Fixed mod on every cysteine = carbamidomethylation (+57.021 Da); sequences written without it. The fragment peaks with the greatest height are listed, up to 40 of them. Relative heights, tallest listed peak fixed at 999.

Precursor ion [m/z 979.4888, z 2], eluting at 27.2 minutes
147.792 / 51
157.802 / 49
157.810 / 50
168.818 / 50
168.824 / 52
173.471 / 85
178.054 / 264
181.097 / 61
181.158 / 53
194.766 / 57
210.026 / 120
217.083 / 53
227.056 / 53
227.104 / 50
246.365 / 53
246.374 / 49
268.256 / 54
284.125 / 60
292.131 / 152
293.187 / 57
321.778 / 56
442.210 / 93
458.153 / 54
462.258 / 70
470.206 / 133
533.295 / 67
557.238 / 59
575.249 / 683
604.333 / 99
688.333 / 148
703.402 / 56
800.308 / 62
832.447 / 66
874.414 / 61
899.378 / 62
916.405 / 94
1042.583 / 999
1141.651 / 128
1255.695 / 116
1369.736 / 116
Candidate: SESGDLNNVPIEVAASVEK
ID confidence: 99%
Modified residues: none
Monoisotopic mass: 1956.9640 Da
Precursor error: -0.5 ppm
Bonds covered: 10 of 18
Protein: Uncharacterized protein (KsCSTR_19140, Q1Q2F1)
Residues: 33-51
Organism: Kuenenia stuttgartiensis
Observed mass: 1956.963 Da
Residues whose order the peaks leave open: S1-E2, S3-L6, P10-I11, S16-K19
Fragment matches:
147.792 / 51 = unassigned
157.802 / 49 = unassigned
157.810 / 50 = unassigned
168.818 / 50 = unassigned
168.824 / 52 = unassigned
173.471 / 85 = unassigned
178.054 / 264 = unassigned
181.097 / 61 = unassigned
181.158 / 53 = unassigned
194.766 / 57 = unassigned
210.026 / 120 = unassigned
217.083 / 53 = b(2)
227.056 / 53 = unassigned
227.104 / 50 = unassigned
246.365 / 53 = unassigned
246.374 / 49 = unassigned
268.256 / 54 = unassigned
284.125 / 60 = unassigned
292.131 / 152 = unassigned
293.187 / 57 = unassigned
321.778 / 56 = unassigned
442.210 / 93 = unassigned
458.153 / 54 = b(5)-H2O
462.258 / 70 = y(4)
470.206 / 133 = unassigned
533.295 / 67 = y(5)
557.238 / 59 = unassigned
575.249 / 683 = unassigned
604.333 / 99 = y(6)
688.333 / 148 = unassigned
703.402 / 56 = y(7)
800.308 / 62 = b(8)-NH3
832.447 / 66 = y(8)
874.414 / 61 = unassigned
899.378 / 62 = b(9)-NH3
916.405 / 94 = b(9)
1042.583 / 999 = y(10)
1141.651 / 128 = y(11)
1255.695 / 116 = y(12)
1369.736 / 116 = y(13)

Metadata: The specimen is from Candidatus Kuenenia stuttgartensis. Cell extract of the anammox bacterium Kuenenia stuttgartiensis strain CSTR1 was separated by size exclusion chromatography into 0.5 mL fractions. Each fraction and the crude extract were analysed by shotgun proteomics to map protein elution profiles. Sample conditions: run type: fraction series; strain: CSTR1; material: cell extract; extract: size exclusion fraction F4 (0.5 mL); fraction: F4. The digesting enzyme was trypsin. Spectra from Orbitrap Fusion, fragmentation method HCD.